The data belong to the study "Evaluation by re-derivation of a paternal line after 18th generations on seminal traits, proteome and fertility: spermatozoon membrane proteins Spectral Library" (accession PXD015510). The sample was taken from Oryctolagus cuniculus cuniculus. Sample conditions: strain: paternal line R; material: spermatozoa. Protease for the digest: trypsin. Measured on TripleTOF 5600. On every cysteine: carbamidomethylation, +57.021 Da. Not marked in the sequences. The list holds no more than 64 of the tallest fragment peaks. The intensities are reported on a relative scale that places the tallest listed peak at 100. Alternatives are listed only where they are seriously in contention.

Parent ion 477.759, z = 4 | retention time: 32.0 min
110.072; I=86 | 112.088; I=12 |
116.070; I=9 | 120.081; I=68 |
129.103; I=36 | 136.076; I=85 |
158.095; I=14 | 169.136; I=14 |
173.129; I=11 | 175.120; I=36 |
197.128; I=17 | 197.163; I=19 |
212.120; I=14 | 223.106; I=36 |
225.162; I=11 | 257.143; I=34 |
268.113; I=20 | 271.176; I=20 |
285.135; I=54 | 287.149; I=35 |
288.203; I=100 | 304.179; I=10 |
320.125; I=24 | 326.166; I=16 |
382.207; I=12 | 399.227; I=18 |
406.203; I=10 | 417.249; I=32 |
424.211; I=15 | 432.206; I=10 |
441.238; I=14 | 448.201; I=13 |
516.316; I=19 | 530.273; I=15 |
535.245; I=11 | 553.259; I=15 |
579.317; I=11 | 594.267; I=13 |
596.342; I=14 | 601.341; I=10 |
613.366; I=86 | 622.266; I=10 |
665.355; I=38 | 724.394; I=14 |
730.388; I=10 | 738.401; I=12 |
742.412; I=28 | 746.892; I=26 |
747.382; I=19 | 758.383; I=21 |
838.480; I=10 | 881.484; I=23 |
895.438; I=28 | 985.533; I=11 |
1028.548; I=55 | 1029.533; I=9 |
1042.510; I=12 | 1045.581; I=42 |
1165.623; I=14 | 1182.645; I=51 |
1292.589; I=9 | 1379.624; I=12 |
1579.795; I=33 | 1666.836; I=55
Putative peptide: KLSSYFHFREPVELR (prob. 99%)
Molecular formula: C89H134N24O23; Organism: Oryctolagus cuniculus; Residues whose order the peaks leave open: K1-L2, F8-R9
Peak assignments: y2 (288.203), imm H (110.072), y5 (613.366), imm Y (136.076), imm F (120.081), y13 (1666.836), y8-NH3 (1028.548), int. FH (285.135), y9 (1182.645), y8 (1045.581), y10++ (665.355), y1 (175.120), int. FH-CO (257.143), y12 (1579.795), y3 (417.249), y6 (742.412), y11++ (746.892), y7-NH3 (881.484), y2-NH3 (271.176), y4 (516.316), b4-NH3 (399.227), int. PV (197.128), int. FREP (530.273), y1-NH3 (158.095), y6-H2O (724.394), y5-NH3 (596.342), y9-NH3 (1165.623), int. HFR (441.238), int. YFH (448.201), imm R-NH3 (112.088), b2-NH3 (225.162), b5 (579.317), int. FR (304.179), int. FHF (432.206)